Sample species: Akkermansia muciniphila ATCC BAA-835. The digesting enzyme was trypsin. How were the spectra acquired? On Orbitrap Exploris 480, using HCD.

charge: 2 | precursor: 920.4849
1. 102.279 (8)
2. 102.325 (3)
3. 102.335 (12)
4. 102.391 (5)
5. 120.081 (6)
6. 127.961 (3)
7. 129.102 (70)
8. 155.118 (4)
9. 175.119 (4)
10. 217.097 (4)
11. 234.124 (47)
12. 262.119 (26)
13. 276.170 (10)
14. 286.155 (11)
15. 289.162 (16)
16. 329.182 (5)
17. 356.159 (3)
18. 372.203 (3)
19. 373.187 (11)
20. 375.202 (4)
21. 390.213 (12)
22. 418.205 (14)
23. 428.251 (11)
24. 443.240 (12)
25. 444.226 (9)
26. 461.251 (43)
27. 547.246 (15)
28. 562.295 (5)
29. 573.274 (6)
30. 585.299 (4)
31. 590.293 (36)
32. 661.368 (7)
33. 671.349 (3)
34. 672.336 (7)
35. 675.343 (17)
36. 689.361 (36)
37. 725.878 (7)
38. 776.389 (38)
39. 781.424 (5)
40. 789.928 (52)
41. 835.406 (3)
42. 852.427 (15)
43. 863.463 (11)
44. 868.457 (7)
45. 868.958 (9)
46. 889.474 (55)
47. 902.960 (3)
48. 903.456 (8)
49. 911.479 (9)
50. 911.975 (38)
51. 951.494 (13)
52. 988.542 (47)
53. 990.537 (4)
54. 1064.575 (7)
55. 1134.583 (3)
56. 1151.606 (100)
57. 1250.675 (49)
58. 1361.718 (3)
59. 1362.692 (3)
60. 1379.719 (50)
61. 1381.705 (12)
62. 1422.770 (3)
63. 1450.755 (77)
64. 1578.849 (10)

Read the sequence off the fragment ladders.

From precursor m/z 920.4849 and charge 2+, the neutral mass comes to 1838.955 Da.

In the y series, reading runs from the C-terminus and begins at water plus a proton (19.018):
y1 175.119: +156.101 = R
y 289.162: +114.043 = tentatively N, or G + G
y 418.205: +129.043 = E
y 547.246: +129.041 = E
y 675.343: +128.097 = K
y 776.389: +101.046 = T
y 889.474: +113.085 = L/I
y 988.542: +99.068 = V
y 1151.606: +163.064 = Y
y 1250.675: +99.069 = V
y 1379.719: +129.044 = E
y 1450.755: +71.036 = A
y 1578.849: +128.094 = K
Mass difference, last y ion to MH+: 261.11 = a gap that fits F + N (order open)

b series, N-terminal end first, starting from the mass of a proton (1.007):
b2 262.119: +261.112 = a gap that fits F + N (order open)
b3 390.213: +128.094 = K
b4 461.251: +71.038 = A
b5 590.293: +129.042 = E
b6 689.361: +99.068 = V
b7 852.427: +163.066 = Y
b8 951.494: +99.067 = V
b9 1064.575: +113.081 = L/I
b 1422.770: +358.195 = residues left unassigned

What the steps support is [261.112 Da]KAEVYVLTKEE[114.043 Da]R; they leave the rest open. Mass does not tell L from I, so L stands for either.

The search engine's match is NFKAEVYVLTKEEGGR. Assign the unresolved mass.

Gap 261.112 -> NF (261.111)
Gap 114.043 -> GG (114.043)
Its calculated mass is 1838.953 Da, and the precursor gives 1838.955.

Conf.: 0.99
Fragment matches: 175.119 y1, 289.162 y3, 418.205 y4, 547.246 y5, 675.343 y6, 776.389 y7, 889.474 y8, 988.542 y9, 1151.606 y10, 1250.675 y11, 1379.719 y12, 1450.755 y13, 725.878 y13++, 1578.849 y14, 789.928 y14++, 863.463 y15++, 262.119 b2, 390.213 b3, 461.251 b4, 590.293 b5, 689.361 b6, 852.427 b7, 951.494 b8, 1064.575 b9, 1422.770 b12, 1134.583 y10-NH3, 1361.718 y12-H2O, 1362.692 y12-NH3, 372.203 b3-H2O, 373.187 b3-NH3, 443.240 b4-H2O, 444.226 b4-NH3, 671.349 b6-H2O, 672.336 b6-NH3, 835.406 b7-NH3, 234.124 a2, 562.295 a5, 661.368 a6, 911.479 prec-H2O++, 911.975 prec-NH3++, 276.170 int FK, 329.182 int KAE, 428.251 int KAEV, 120.081 F immonium